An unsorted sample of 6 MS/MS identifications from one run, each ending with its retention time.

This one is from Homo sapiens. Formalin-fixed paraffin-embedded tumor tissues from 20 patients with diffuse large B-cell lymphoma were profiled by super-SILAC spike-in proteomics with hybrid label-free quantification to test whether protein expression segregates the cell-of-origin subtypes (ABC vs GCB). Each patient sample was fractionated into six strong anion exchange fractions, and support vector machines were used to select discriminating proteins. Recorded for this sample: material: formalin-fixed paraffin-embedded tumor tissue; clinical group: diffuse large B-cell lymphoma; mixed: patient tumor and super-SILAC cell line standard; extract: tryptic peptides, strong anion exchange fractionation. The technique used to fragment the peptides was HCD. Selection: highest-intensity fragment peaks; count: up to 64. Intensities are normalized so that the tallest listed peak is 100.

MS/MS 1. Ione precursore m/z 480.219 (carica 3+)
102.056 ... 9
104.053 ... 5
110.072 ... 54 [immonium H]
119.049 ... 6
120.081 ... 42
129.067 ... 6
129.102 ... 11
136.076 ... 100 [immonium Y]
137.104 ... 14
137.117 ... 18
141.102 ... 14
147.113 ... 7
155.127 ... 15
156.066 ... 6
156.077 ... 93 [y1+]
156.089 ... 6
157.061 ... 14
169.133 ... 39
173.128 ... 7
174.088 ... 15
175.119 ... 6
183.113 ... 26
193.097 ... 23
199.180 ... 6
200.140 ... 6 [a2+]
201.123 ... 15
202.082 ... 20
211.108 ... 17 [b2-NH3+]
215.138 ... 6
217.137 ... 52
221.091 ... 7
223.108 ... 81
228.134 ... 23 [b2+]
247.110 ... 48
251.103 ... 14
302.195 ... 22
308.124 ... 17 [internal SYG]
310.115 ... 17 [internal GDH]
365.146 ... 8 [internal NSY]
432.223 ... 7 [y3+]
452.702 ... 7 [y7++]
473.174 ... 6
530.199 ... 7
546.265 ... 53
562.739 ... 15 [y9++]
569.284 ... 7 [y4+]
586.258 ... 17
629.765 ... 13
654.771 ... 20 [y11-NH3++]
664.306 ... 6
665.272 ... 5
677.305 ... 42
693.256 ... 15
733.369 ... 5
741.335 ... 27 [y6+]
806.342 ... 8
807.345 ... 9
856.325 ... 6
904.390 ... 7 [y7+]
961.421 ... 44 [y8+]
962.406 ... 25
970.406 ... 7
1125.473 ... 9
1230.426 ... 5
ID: INSYGYGDHYIH
ID confidence: near certain, 99%
Recorded at 64.9 min

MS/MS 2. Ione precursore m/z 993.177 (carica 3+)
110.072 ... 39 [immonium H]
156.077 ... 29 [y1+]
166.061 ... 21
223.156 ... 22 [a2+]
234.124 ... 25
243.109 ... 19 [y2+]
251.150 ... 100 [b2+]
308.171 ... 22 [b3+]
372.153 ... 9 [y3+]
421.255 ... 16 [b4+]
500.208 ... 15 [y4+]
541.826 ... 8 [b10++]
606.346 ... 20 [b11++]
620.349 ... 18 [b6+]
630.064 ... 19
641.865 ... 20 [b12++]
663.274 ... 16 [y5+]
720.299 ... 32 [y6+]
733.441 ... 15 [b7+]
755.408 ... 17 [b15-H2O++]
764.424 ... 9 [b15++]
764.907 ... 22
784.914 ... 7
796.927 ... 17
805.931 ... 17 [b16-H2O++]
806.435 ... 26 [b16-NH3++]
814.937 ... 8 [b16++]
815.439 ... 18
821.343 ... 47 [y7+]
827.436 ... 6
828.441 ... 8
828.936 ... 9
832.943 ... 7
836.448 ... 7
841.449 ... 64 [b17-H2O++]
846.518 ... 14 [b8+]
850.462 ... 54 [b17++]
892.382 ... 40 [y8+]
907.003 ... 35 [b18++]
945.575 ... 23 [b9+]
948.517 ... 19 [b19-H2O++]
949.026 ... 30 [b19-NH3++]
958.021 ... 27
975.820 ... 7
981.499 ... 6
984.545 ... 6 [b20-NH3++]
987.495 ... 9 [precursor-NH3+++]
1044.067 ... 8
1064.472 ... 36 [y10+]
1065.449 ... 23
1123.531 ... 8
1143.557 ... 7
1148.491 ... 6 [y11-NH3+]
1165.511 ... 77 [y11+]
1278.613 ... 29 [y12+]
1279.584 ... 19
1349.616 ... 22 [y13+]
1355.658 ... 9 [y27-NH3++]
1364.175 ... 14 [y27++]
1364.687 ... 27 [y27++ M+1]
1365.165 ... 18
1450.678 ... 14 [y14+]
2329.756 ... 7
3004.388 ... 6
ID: LHGLQAILVHEASGTTAITATATGYQESH
ID confidence: near certain, 99%
Recorded at 148.5 min

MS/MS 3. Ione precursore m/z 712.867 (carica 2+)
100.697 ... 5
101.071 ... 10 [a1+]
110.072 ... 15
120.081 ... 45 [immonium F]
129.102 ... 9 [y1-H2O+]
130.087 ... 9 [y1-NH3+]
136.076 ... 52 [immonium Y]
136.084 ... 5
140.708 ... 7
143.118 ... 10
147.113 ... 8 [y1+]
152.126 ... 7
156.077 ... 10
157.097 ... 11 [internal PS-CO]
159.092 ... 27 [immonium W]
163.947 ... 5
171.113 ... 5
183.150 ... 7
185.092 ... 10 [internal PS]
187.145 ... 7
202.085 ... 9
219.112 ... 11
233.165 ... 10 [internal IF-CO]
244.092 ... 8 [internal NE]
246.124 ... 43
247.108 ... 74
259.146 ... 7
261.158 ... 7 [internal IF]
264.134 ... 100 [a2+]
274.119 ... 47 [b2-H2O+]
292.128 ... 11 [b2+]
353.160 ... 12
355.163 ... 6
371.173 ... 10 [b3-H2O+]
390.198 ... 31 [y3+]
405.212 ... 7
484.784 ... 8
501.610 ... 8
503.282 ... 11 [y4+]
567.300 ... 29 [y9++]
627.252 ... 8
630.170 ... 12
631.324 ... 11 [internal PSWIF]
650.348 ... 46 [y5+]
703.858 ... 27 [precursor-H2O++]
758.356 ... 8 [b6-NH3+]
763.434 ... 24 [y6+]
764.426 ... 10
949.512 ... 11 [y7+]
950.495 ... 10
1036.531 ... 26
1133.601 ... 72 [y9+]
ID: QYPSWIFINEK
ID confidence: near certain, 99%
Recorded at 162.7 min

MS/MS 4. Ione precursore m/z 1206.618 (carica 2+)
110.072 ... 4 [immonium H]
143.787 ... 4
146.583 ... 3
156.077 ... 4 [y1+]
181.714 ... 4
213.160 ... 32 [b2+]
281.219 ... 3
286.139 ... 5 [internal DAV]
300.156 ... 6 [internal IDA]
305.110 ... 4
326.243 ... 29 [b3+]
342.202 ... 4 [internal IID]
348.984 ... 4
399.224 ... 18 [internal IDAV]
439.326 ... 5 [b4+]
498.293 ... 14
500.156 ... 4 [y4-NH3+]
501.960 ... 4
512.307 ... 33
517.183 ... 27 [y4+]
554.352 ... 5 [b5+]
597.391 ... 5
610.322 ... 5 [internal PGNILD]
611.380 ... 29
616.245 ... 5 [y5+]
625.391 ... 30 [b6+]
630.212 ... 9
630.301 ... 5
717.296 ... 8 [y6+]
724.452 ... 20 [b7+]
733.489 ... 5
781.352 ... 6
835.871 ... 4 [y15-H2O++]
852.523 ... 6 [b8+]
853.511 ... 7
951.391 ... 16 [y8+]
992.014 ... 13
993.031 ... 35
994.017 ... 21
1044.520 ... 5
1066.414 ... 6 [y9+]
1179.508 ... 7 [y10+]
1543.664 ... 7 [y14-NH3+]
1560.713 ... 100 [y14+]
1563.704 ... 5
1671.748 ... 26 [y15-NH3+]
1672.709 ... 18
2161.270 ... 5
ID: VLIIDAVQPGNILDSFTVC(cam)NSH
ID confidence: near certain, 99%
Recorded at 223.2 min

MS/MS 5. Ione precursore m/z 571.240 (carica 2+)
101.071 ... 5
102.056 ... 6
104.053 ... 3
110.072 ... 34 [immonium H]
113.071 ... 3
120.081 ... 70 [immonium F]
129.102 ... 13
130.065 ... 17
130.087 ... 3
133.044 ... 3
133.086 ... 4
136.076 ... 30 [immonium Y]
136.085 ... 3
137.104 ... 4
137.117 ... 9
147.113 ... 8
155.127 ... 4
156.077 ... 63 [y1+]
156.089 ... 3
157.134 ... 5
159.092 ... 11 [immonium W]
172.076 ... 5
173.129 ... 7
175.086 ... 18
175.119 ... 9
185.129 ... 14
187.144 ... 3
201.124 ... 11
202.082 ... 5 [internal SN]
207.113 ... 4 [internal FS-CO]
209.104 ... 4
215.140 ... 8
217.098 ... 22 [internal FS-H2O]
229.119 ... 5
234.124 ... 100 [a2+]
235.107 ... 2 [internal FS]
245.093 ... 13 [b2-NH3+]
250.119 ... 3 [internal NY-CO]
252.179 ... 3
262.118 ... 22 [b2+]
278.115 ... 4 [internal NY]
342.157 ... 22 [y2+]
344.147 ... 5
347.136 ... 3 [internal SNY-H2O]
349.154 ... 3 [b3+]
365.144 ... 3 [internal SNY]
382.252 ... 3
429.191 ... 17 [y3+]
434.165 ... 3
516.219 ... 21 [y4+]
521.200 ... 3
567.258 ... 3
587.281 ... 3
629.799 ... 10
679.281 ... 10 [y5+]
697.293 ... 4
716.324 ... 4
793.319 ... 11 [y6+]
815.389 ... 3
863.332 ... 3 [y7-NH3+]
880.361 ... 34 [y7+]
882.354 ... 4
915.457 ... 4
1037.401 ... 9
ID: NFSNYSSWH
ID confidence: near certain, 99%
Recorded at 78.9 min

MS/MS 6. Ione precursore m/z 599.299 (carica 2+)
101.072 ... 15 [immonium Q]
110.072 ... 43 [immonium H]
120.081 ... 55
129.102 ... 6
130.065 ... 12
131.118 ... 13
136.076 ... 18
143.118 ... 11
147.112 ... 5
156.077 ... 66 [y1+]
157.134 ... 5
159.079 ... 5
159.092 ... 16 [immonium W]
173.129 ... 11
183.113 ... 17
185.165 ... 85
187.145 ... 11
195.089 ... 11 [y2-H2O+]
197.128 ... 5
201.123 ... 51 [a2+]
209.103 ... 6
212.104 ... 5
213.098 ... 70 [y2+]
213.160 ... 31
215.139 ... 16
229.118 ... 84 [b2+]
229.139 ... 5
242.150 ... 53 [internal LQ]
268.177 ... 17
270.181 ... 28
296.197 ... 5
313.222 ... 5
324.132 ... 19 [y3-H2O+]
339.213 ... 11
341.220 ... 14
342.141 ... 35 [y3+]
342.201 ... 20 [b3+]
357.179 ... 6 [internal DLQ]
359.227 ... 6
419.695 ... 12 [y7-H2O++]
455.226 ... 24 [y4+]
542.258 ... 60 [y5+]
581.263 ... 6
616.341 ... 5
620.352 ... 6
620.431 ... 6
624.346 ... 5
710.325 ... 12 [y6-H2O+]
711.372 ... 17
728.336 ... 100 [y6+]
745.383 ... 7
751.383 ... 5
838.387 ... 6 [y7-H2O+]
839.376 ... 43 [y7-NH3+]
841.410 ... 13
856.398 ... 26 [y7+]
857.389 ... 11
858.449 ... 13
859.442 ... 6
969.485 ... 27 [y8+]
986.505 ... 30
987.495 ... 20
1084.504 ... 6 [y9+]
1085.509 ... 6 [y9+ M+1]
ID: LDLQWSLEGH
ID confidence: near certain, 99%
Recorded at 152.4 min